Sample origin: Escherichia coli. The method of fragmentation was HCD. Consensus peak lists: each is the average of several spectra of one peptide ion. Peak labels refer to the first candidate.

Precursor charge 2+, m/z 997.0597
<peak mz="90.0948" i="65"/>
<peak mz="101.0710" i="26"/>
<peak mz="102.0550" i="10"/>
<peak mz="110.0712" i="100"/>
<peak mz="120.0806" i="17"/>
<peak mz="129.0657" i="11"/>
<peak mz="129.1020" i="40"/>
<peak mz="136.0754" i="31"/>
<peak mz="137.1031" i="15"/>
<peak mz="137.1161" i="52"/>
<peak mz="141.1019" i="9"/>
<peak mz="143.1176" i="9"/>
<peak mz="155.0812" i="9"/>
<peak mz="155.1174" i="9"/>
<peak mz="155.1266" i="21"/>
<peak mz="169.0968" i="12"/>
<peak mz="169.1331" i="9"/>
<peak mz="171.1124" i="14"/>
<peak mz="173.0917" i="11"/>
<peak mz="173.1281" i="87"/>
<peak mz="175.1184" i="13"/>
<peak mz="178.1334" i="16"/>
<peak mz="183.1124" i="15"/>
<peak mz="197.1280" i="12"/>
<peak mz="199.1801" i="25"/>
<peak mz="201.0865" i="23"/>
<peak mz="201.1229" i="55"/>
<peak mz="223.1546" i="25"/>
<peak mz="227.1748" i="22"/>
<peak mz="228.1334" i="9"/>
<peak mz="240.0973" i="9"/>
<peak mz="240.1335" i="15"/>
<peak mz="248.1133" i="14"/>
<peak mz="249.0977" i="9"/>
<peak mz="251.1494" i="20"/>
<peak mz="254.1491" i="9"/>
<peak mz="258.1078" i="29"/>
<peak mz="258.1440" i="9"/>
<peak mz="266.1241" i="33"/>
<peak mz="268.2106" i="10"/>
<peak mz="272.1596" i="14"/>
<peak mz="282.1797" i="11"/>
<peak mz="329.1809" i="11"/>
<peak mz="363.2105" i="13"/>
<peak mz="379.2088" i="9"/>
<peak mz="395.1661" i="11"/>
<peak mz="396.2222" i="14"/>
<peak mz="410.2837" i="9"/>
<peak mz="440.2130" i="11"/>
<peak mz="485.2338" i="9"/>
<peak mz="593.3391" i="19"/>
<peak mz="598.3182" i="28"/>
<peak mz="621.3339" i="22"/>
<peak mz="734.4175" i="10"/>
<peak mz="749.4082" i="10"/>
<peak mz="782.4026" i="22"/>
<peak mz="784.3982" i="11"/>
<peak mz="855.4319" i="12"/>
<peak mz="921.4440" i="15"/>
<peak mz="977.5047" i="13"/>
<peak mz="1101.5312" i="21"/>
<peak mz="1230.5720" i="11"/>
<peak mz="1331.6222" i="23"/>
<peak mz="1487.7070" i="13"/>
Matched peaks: 155.1266 = y1; 268.2106 = y2; 410.2837 = y4; 227.1748 = b2; 621.3339 = b5; 734.4175 = b6; 977.5047 = b8; 137.1161 = y1-18; 199.1801 = a2; 593.3391 = a5; 101.0710 = immonium Q; 102.0550 = immonium E; 110.0712 = immonium H
Peptide: IIEQHINEPEK(+8)MLAALK(+8), probability 90%
Mods: a heavy SILAC label on K11 and a heavy SILAC label on K17
Bond coverage: 7 of 16